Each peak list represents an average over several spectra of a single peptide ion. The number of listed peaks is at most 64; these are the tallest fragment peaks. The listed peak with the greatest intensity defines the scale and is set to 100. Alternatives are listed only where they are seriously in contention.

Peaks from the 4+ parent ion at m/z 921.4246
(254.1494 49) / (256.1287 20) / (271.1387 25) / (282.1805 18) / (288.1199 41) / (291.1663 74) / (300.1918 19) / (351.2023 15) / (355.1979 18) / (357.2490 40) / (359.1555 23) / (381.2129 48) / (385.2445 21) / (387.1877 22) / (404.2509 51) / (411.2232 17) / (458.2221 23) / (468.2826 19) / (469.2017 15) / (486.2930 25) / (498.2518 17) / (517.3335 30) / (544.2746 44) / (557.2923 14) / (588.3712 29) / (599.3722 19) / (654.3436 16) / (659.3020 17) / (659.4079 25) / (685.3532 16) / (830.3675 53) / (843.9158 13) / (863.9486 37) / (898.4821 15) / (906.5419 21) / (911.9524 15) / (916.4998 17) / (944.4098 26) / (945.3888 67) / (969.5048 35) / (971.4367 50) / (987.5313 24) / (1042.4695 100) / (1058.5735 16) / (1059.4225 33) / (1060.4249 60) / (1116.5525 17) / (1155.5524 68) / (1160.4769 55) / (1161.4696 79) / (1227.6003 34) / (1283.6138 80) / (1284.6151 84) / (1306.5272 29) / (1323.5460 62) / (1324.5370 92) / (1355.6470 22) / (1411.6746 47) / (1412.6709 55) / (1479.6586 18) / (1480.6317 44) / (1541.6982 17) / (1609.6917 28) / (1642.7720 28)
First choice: LTGITLSTEAATDTGGTN[Deamidated]PASIEGVYTDN[Deamidated]GNDYYAK (confidence 0.90)
Modifications: deamidation on N18 and deamidation on N29 | Matched intensity: 41% | Bonds covered: 16 of 35 | Protein: Flagellin (fliC, P04949) | Taxon: Escherichia coli
Marked peaks:
* 254.1494 = b3-H2O
* 256.1287 = int PAS
* 288.1199 = int ATD
* 357.2490 = a4
* 359.1555 = int AATD
* 381.2129 = y3
* 385.2445 = b4
* 387.1877 = int SIEG
* 468.2826 = b5-H2O
* 486.2930 = b5
* 498.2518 = int PASIE
* 544.2746 = y4
* 599.3722 = b6
* 659.3020 = y5
* 830.3675 = y7
* 898.4821 = b9-H2O
* 916.4998 = b9
* 945.3888 = y8
* 987.5313 = b10
* 1058.5735 = b11
* 1060.4249 = y9
* 1161.4696 = y10
* 1306.5272 = y11-H2O
* 1324.5370 = y11
* 1480.6317 = y13
* 1609.6917 = y14

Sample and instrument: Taxon: Escherichia coli. Fragment ions were generated by HCD.